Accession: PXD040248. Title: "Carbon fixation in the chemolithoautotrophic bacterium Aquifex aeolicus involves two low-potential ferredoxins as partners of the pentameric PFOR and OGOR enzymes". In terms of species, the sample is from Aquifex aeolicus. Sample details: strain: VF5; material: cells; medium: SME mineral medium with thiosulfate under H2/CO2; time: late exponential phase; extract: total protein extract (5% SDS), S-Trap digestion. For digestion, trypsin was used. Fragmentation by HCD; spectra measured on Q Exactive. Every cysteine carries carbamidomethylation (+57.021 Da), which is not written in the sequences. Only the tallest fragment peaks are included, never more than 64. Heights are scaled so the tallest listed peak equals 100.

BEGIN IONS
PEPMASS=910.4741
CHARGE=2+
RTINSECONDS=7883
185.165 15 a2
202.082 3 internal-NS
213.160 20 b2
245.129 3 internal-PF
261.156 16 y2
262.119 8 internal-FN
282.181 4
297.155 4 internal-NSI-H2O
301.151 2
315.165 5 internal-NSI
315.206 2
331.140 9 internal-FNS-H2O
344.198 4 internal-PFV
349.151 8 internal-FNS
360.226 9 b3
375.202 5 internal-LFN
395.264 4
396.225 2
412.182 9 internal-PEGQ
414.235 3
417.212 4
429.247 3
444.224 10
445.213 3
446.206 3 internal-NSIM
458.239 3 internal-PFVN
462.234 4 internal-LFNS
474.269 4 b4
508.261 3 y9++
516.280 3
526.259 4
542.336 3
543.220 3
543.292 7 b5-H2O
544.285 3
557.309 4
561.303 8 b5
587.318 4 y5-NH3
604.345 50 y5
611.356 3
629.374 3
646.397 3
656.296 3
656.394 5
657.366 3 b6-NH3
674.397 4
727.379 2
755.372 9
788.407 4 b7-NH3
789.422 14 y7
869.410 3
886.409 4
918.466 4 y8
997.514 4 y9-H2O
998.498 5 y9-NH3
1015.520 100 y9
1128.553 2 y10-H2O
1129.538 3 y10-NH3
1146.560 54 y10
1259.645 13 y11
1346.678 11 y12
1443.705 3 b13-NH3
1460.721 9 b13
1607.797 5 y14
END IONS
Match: VLFNSIMPEGQPFVNK (99%)
PTMs: none
Formula: C84H130N20O23S
Monoisotopic mass: 1818.9338 Da
Protein: DNA-directed RNA polymerase subunit beta' (rpoC, O67763)
Position in protein: 695-710
Species: Aquifex aeolicus
Precursor neutral mass: 1818.934 Da
Order not fixed by the main ion series: V1-L2, G10-Q11, P12-F13, N15-K16